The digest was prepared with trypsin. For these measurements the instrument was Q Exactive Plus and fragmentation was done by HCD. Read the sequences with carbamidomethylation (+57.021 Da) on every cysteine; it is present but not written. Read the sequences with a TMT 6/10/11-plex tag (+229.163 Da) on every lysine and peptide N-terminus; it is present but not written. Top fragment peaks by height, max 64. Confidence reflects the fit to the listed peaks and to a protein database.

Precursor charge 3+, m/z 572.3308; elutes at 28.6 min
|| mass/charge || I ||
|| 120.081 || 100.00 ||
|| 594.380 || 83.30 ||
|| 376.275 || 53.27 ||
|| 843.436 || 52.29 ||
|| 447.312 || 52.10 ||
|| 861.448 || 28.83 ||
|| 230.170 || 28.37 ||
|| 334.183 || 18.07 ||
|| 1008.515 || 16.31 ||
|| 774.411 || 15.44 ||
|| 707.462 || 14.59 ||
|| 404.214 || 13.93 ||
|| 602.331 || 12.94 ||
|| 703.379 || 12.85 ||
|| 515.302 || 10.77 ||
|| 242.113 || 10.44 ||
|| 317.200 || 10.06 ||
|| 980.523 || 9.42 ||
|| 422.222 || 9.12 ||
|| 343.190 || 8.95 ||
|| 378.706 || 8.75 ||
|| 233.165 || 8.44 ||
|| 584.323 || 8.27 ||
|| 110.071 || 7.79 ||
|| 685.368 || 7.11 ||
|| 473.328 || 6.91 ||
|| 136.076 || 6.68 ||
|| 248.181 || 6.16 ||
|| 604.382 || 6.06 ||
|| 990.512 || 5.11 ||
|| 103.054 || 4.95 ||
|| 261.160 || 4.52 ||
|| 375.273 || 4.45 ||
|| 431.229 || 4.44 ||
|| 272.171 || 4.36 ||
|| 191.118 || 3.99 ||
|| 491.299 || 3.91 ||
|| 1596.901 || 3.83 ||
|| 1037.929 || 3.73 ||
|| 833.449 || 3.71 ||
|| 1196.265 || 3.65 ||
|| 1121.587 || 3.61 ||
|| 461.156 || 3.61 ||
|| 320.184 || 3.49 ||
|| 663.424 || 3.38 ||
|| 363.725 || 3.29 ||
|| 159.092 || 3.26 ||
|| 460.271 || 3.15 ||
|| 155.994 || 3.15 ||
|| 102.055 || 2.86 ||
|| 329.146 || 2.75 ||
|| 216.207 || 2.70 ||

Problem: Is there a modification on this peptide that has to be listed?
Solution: No modification to report.

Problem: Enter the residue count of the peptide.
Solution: Number of residues: 12.

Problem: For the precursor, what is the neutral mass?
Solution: The expression (m/z − 1.00728) × 3 evaluates to 1713.971 Da.

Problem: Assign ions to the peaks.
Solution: 376.275 y1, 447.312 y2, 594.380 y3, 707.462 y4, 317.200 b1, 515.302 b3, 602.331 b4, 703.379 b5, 774.411 b6, 861.448 b7, 1008.515 b8, 584.323 b4-H2O, 685.368 b5-H2O, 843.436 b7-H2O, 990.512 b8-H2O, 833.449 a7, 980.523 a8, 233.165 internal FI-CO, 261.160 internal FI, 120.081 imm F, 230.170 tag ion

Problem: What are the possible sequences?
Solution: SPTSTASFIFAK
Estimated confidence: 0.99

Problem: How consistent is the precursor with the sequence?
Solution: Since the calculated m/z is 572.3308, the error works out to -0.1 ppm.

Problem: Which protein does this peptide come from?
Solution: NHS like 3 (KIAA1522, A0A8V0Z2N9), residues 1062 to 1073.

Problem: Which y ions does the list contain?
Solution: y1, y2, y3 and y4.

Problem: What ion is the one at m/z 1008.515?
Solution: The peak at m/z 1008.515 comes from b8, that is, the first 8 residues (SPTSTASF), charge 1+.